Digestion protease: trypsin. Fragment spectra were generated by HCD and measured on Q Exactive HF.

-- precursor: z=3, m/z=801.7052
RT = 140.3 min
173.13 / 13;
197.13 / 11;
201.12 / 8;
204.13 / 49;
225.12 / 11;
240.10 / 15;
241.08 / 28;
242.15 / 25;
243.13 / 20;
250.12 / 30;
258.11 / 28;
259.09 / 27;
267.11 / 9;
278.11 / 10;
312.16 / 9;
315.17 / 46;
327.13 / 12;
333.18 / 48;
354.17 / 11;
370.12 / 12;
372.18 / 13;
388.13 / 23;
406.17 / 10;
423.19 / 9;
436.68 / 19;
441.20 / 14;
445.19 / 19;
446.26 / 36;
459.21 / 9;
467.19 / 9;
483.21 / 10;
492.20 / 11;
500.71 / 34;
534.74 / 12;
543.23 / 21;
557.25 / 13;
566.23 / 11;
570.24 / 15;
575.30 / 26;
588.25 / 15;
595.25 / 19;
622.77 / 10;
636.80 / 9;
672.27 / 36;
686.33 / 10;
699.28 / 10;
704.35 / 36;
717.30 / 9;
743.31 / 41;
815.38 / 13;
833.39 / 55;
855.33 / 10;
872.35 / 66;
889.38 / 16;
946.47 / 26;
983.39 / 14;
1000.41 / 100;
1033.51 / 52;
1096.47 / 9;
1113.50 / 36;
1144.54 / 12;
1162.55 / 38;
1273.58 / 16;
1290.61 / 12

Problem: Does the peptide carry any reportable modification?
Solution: No modification to report.

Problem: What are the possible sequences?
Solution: NYQHEAEQLQESLEEEIEGK - 99%

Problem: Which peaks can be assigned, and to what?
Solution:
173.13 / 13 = int(SL-CO);
197.13 / 11 = unknown;
201.12 / 8 = int(SL);
204.13 / 49 = y2;
225.12 / 11 = int(LE-H2O);
240.10 / 15 = int(EQ-H2O);
241.08 / 28 = int(EE-H2O);
242.15 / 25 = int(QL);
243.13 / 20 = int(LE);
250.12 / 30 = a2;
258.11 / 28 = int(EQ);
259.09 / 27 = int(EE);
267.11 / 9 = int(HE);
278.11 / 10 = b2;
312.16 / 9 = unknown;
315.17 / 46 = y3-H2O;
327.13 / 12 = unknown;
333.18 / 48 = y3;
354.17 / 11 = int(LEE-H2O);
370.12 / 12 = int(EEE-H2O);
372.18 / 13 = int(LEE);
388.13 / 23 = int(EEE);
406.17 / 10 = b3;
423.19 / 9 = unknown;
436.68 / 19 = b7++;
441.20 / 14 = unknown;
445.19 / 19 = unknown;
446.26 / 36 = y4;
459.21 / 9 = int(ESLE);
467.19 / 9 = int(HEAE);
483.21 / 10 = unknown;
492.20 / 11 = b8-NH3++;
500.71 / 34 = b8++;
534.74 / 12 = unknown;
543.23 / 21 = b4;
557.25 / 13 = b9++;
566.23 / 11 = unknown;
570.24 / 15 = unknown;
575.30 / 26 = y5;
588.25 / 15 = unknown;
595.25 / 19 = unknown;
622.77 / 10 = unknown;
636.80 / 9 = y11-H2O++;
672.27 / 36 = b5;
686.33 / 10 = unknown;
699.28 / 10 = unknown;
704.35 / 36 = y6;
717.30 / 9 = unknown;
743.31 / 41 = b6;
815.38 / 13 = y7-H2O;
833.39 / 55 = y7;
855.33 / 10 = b7-NH3;
872.35 / 66 = b7;
889.38 / 16 = unknown;
946.47 / 26 = y8;
983.39 / 14 = b8-NH3;
1000.41 / 100 = b8;
1033.51 / 52 = y9;
1096.47 / 9 = b9-NH3;
1113.50 / 36 = b9;
1144.54 / 12 = y10-H2O;
1162.55 / 38 = y10;
1273.58 / 16 = y11-NH3;
1290.61 / 12 = y11

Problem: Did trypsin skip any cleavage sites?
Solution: None present.

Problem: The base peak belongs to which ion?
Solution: Ion b8 is the peak at m/z 1000.41: the first 8 residues (NYQHEAEQ), charge 1+.

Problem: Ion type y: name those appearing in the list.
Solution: y2, y3, y4, y5, y6, y7, y8, y9, y10 and y11.